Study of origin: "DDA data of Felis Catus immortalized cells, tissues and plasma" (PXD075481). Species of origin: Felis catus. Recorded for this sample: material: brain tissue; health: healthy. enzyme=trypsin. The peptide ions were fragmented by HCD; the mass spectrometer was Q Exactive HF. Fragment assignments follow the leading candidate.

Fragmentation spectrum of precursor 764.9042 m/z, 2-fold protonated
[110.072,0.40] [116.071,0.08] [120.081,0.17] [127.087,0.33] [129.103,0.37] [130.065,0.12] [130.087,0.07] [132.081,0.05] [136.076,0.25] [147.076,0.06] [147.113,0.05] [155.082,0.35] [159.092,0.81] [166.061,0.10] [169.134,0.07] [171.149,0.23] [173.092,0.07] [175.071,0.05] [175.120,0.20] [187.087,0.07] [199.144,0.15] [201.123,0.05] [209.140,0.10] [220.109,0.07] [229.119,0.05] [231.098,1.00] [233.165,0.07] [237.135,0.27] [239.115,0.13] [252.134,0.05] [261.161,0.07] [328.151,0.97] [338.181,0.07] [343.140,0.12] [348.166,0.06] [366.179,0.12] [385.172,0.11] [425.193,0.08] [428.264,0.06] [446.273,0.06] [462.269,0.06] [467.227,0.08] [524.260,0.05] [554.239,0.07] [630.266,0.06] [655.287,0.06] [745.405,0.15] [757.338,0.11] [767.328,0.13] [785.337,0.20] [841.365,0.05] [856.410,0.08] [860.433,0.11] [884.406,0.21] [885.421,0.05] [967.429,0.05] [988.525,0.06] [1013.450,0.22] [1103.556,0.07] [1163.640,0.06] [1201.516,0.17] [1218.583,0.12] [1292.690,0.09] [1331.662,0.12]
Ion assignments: 175.120 -> y1 +R, 446.273 -> y4 +ALS, 1163.640 -> y10, 1292.690 -> y11 +E, 237.135 -> b2 +VH, 366.179 -> b3 +E, 428.264 -> y4-H2O, 348.166 -> b3-H2O, 209.140 -> a2, 338.181 -> a3, 110.072 -> imm. H, 136.076 -> imm. Y
Proposed peptides:
1. VHEYNVLLDALSR, high
PTMs: none | Molecular formula: C68H109N19O21 | Mass error: -7.0 ppm | Explained intensity: 17% | Backbone bonds with an ion: 4 of 12 | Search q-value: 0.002 | Protein match: LDL receptor related protein associated protein 1 (LRPAP1, A0ABI7ZB08) | Location: 338-350 | Order not shown by the fragments: V1-H2, Y4-D9, A10-S12
Probably mixed in: VVLDDKDYFLFR (2+, m/z 765.40): 199.144 -> b2, 745.405 -> y5, 860.433 -> y6, 988.525 -> y7, 1103.556 -> y8, 1218.583 -> y9, 1331.662 -> y10